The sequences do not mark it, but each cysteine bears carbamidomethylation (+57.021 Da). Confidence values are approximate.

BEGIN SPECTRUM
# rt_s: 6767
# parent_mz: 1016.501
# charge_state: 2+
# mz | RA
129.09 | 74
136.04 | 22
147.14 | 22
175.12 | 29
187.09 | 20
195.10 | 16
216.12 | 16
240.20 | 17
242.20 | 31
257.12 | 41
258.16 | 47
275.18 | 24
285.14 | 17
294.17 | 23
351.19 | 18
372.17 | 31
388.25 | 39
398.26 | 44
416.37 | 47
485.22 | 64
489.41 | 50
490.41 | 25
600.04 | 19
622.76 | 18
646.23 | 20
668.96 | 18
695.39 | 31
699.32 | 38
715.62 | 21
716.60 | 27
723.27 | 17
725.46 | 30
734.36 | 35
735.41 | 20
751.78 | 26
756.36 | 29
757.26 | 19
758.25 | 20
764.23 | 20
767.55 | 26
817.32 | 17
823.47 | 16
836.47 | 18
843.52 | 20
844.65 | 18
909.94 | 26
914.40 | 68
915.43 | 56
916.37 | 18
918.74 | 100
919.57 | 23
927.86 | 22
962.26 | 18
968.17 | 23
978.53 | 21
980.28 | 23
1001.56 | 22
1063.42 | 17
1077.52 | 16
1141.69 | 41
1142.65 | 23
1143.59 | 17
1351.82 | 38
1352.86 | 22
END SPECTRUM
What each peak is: 129.09 [y1-18] | 147.14 [y1 or a2] | 175.12 [b2] | 257.12 [y2-18] | 275.18 [y2 or a3] | 285.14 [b3-18] | 388.25 [y3] | 398.26 [b4-18] | 416.37 [b4] | 485.22 [b5-98] | 489.41 [y4] | 695.39 [b7-98] | 699.32 [y6] | 725.46 [y14^2] | 756.36 [y7] | 757.26 [y7 isotope] | 843.52 [y8] | 914.40 [y9] | 1001.56 [y10] | 1141.69 [y12-98] | 1142.65 [y12-98 isotope] | 1351.82 [y14-98]
Assignment: SSKIS[+79.9663]PLS[+79.9663]ASASGPLTLQK
Confidence in the match: 80%
Other contenders: SSKIS[+79.9663]PLSAS[+79.9663]ASGPLTLQK (confidence 15%)
Taxon: Saccharomyces cerevisiae

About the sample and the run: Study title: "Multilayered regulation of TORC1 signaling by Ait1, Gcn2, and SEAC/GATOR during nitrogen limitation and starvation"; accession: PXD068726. The specimen is from Saccharomyces cerevisiae. Digested with trypsin. For these measurements the instrument was Orbitrap Fusion Lumos. Fragment m/z values are accurate only to about 0.5.